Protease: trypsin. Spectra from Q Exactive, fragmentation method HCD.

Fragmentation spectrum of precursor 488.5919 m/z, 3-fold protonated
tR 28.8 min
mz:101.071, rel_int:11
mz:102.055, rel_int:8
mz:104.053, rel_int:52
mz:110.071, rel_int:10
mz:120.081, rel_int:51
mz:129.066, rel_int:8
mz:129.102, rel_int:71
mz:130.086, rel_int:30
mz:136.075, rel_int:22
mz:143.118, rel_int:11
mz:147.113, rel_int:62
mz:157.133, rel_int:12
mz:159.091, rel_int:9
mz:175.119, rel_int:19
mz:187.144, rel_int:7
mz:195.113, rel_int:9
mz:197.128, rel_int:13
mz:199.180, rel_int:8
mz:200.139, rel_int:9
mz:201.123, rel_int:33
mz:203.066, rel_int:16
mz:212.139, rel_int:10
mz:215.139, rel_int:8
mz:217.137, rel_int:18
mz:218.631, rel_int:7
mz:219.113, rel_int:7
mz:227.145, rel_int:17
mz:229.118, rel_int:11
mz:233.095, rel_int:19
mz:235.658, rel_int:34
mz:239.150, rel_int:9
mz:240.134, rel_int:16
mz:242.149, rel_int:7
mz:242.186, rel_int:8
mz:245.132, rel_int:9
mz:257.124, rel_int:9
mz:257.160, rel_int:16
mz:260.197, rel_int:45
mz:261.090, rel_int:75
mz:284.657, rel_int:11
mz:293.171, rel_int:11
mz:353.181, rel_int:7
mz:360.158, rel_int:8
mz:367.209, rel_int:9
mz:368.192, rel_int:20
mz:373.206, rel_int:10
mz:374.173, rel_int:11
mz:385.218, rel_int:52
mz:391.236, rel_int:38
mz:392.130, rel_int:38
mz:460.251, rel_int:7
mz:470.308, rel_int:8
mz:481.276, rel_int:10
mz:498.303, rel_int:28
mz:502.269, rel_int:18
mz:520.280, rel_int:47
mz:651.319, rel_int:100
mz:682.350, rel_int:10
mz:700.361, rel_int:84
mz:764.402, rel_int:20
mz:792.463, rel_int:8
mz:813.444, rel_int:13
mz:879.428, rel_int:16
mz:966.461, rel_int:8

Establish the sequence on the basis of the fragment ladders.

Precursor m/z 488.5919, charge 3+, neutral mass 1462.754 Da.

Stepping through the y ions from the C-terminus, beginning from water plus a proton (19.018):
y1 147.113: +128.095 = K
y2 260.197: +113.084 = L/I
y3 391.236: +131.039 = M
y4 520.280: +129.044 = E
y5 651.319: +131.039 = M
y6 764.402: +113.083 = L/I
y7 879.428: +115.026 = D
y8 966.461: +87.033 = S
Delta (MH+ - last y): 497.30 = residues not identified by this step

We read the b series from the N-terminus, starting from a proton (1.007):
b2 257.160: +256.153 = perhaps K + Q (order unknown)
b3 385.218: +128.058 = Q
b4 498.303: +113.085 = L/I
b6 700.361: +202.058 = perhaps A + M, or D + S (order unknown)
b7 813.444: +113.083 = L/I

That gives {256.153}QLSDLMEMLK; these steps do not settle the rest. Each L may be isoleucine.

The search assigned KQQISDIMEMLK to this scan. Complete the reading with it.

256.153 Da is KQ, whose residues add up to 256.154.
Total: 1462.752 Da calculated, 1462.754 Da from the precursor.

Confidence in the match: 0.99
Fragment matches:
- 101.071: Imm-Q
- 102.055: Imm-E
- 104.053: Imm-M
- 120.081: b2-18^2+
- 129.102: y1-18
- 130.086: y1-17
- 147.113: y1
- 201.123: internal IS
- 203.066: internal SD
- 217.137: internal IM-28
- 229.118: internal DI
- 233.095: internal ME-28
- 239.150: b2-18
- 240.134: b2-17
- 242.149: internal QI
- 242.186: y2-18
- 245.132: internal IM
- 257.124: internal QQ
- 257.160: b2
- 260.197: y2
- 261.090: internal ME
- 284.657: b5-17^2+
- 293.171: b5^2+
- 360.158: internal DIM
- 367.209: b3-18
- 368.192: b3-17
- 374.173: internal IME
- 385.218: b3
- 391.236: y3
- 392.130: internal MEM
- 470.308: a4
- 481.276: b4-17
- 498.303: b4
- 502.269: y4-18
- 520.280: y4
- 651.319: y5
- 682.350: b6-18
- 700.361: b6
- 764.402: y6
- 813.444: b7
- 879.428: y7
- 966.461: y8